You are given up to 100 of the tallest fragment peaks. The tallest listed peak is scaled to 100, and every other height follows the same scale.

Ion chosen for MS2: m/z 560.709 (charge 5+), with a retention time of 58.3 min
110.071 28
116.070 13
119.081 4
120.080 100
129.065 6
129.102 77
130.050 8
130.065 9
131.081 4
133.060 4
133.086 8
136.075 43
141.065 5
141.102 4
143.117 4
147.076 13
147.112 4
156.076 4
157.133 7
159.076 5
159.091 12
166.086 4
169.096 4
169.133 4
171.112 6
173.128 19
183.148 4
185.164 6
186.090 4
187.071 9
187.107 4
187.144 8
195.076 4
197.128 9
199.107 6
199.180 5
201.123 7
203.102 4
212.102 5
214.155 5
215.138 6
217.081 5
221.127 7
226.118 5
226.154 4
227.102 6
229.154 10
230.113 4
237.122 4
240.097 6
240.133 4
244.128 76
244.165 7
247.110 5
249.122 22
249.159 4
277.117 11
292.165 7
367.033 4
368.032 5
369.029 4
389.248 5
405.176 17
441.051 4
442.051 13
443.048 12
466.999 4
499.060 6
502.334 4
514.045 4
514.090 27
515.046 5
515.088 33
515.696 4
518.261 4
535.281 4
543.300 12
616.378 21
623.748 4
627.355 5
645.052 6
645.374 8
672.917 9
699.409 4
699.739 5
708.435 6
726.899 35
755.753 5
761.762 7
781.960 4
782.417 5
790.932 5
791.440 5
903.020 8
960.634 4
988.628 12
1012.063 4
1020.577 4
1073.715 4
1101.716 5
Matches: {"FEQLGEYKFQNALLVRYTKKVPQ": "firm"}
Mods: none; Calculated mass: 2798.5119 Da; Matched intensity: 36%; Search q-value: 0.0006; Species: Homo sapiens; Precursor neutral mass: 2798.509 Da
Ion assignments: Imm-F = 120.080, y1-H2O = 129.065, y1-NH3 = 130.050, Imm-Y = 136.075, y1 = 147.076, y2-H2O = 226.118, y2-NH3 = 227.102, y2 = 244.128, a2 = 249.122, b2 = 277.117, b3 = 405.176, b4 = 518.261, y10++ = 616.378, y16+++ = 645.052, y11++ = 672.917, y17+++ = 699.409, y17+++ M+1 = 699.739, y12++ = 708.435, y15++ = 903.020

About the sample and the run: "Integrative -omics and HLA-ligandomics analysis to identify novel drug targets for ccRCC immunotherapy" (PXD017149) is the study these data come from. Material from Homo sapiens was analysed. HLA ligandomics of clear cell renal cell carcinoma tumors, paired non-tumor kidney tissue and benign tissues was used to find tumor-exclusive HLA-presented peptides. These were intersected with ccRCC-enriched pathway genes from transcriptomics to propose immunotherapy targets. HLA class I (W6/32) and class II (Tü39, L243) peptide complexes immunoaffinity purified from tissue; peptides analysed by reversed-phase nanoLC-MS/MS on LTQ Orbitrap, five technical replicates per sample; Proteome Discoverer search, unspecific cleavage, 5% FDR. Recorded for this sample: material: tumor tissue; clinical group: clear cell renal cell carcinoma; extract: HLA class II peptides (Tü39 and L243 immunoprecipitation). Sample preparation did not include digestion with a protease. Measured on LTQ Orbitrap (HCD).